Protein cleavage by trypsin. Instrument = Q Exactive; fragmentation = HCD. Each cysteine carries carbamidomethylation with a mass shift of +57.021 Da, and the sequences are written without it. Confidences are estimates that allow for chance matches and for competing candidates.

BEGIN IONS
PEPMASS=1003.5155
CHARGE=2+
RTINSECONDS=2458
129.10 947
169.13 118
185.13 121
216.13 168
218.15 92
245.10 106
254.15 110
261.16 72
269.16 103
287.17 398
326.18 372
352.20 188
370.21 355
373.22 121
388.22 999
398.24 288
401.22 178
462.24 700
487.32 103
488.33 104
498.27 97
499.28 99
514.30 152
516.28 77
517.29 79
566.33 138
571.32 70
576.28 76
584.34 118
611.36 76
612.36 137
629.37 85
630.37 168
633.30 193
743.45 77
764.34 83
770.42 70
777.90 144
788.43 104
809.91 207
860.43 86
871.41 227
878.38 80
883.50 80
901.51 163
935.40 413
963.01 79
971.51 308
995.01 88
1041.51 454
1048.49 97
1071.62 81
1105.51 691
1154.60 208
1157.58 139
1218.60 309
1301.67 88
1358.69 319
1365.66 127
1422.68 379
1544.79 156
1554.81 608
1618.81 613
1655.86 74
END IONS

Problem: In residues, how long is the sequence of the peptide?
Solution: 20 amino acid residues.

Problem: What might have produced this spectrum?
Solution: ASKTPVGFIGLGNMGNPM[Oxidation]AK [fairly confident, 95%]

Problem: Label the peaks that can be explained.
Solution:
mz,ion
218.15,y2 +AK
462.24,y4 +PM[Oxidation]
576.28,y5 +N
633.30,y6 +G
764.34,y7 +M
878.38,y8 +N
935.40,y9 +G
1048.49,y10 +L
1105.51,y11 +G
1218.60,y12 +I
1365.66,y13 +F
1422.68,y14 +G
1618.81,y16 +PV
809.91,y16^2+
860.43,y17^2+ +T
287.17,b3 +ASK
388.22,b4 +T
584.34,b6 +PV
788.43,b8 +GF
901.51,b9 +I
1071.62,b11 +GL
1544.79,b16
129.10,y1-18
398.24,y4-64
871.41,y9-64
1041.51,y11-64
1154.60,y12-64
1301.67,y13-64
1358.69,y14-64
1554.81,y16-64
777.90,y16-64^2+
1655.86,y17-64
269.16,b3-18
370.21,b4-18
566.33,b6-18
770.42,b8-18
883.50,b9-18
971.51,precursor-64^2+
216.13,internal-SK
245.10,internal-PM[Oxidation]
254.15,internal-PVG
401.22,internal-PVGF
514.30,internal-PVGFI
571.32,internal-PVGFIG

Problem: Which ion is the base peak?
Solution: That peak, m/z 388.22, is b4: the first 4 residues (ASKT), charge 1+.

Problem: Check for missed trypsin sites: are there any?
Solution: 1, after K3.

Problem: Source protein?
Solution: 3-hydroxyisobutyrate dehydrogenase, mitochondrial (HIBADH, P31937), residues 37 to 56.